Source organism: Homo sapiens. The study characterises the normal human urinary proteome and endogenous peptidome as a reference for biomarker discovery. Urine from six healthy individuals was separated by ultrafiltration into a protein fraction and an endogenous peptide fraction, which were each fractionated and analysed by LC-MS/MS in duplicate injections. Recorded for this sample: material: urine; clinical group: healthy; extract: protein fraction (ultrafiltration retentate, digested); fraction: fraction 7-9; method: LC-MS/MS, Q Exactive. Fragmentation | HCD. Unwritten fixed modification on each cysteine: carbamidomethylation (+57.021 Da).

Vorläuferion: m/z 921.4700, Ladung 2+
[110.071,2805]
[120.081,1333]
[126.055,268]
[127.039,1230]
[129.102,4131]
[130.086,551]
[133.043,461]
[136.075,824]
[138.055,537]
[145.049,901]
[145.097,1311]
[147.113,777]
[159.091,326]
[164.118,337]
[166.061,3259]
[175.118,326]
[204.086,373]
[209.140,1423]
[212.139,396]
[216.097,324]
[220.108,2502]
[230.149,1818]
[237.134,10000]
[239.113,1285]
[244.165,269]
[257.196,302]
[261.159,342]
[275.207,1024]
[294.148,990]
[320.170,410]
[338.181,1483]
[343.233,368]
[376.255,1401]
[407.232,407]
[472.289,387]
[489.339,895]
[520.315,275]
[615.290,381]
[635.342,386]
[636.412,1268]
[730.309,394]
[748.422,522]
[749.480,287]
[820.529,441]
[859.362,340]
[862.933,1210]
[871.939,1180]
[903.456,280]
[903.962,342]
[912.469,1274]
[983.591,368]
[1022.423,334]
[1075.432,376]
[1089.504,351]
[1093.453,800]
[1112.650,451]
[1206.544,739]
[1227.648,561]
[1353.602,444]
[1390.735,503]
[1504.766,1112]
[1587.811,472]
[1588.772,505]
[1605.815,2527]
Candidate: VHTNYDEYAIFLTKK
Est. probability: 90%
Other contenders: none in contention
Modifications: none | Chemical formula: C86H128N20O25 | Calculated mass: 1840.9359 Da | Error: -5.7 ppm | From protein: Protein AMBP (AMBP, P02760) | Position in protein: 123-137 | Order not shown by the fragments: none
Ions assigned: 110.071 immonium H, 120.081 immonium F, 129.102 y1-18, 130.086 y1-17, 136.075 immonium Y, 147.113 y1, 209.140 a2, 212.139 internal TK-18, 216.097 internal TN, 230.149 internal TK, 237.134 b2, 239.113 internal HT, 257.196 y2-18, 261.159 internal IF, 275.207 y2, 320.170 b3-18, 338.181 b3, 343.233 internal LTK, 376.255 y3, 489.339 y4, 615.290 b5, 636.412 y5, 730.309 b6, 749.480 y6, 820.529 y7, 859.362 b7, 862.933 y14-18^2, 871.939 y14^2, 912.469 parent-18^2, 983.591 y8, 1022.423 b8, 1075.432 b9-18, 1093.453 b9, 1112.650 y9, 1206.544 b10, 1227.648 y10, 1353.602 b11, 1390.735 y11, 1504.766 y12, 1587.811 y13-18, 1588.772 y13-17, 1605.815 y13